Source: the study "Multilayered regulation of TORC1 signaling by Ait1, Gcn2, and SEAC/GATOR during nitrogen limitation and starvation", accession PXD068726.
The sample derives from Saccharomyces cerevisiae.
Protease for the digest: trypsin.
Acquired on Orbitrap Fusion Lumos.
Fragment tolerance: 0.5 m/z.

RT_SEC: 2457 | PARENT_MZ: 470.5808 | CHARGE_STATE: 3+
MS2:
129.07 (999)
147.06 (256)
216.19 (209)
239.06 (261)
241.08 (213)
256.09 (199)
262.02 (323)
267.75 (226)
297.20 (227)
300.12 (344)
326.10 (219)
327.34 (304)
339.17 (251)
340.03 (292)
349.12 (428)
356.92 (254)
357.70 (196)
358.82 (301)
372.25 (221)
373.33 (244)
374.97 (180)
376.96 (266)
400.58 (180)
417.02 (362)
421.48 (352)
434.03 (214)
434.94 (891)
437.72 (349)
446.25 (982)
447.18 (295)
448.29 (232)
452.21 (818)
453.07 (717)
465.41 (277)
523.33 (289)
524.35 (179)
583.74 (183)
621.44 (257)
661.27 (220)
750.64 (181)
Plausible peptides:
1. VRT[+79.9663]LAQSKPSDK - 0.95
2. VRTLAQS[+79.9663]KPSDK - 0.05
Mods: phosphorylation on T3 | Calculated mass: 1408.7075 Da | Intensity explained: 45% | Bonds covered: 7 of 11 | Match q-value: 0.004 | Protein: Nucleoporin NUP145 (NUP145, P49687) | Position in protein: 637-648 | Measured neutral mass: 1408.721 Da | Residues the ladder does not order: V1-R2, T3-A5, S7-K8
Annotated peaks (top candidate):
129.07: y1-H2O+ or b2++
147.06: y1+
239.06: b2-NH3+
256.09: b2+
262.02: y2+
326.10: b6-H3PO4++
339.17: b3-H3PO4+
349.12: y3+
434.03: b8-H3PO4++
446.25: y4+
447.18: y4+ iso1
452.21: b4-H3PO4+
523.33: b5-H3PO4+
621.44: b5+
661.27: y6+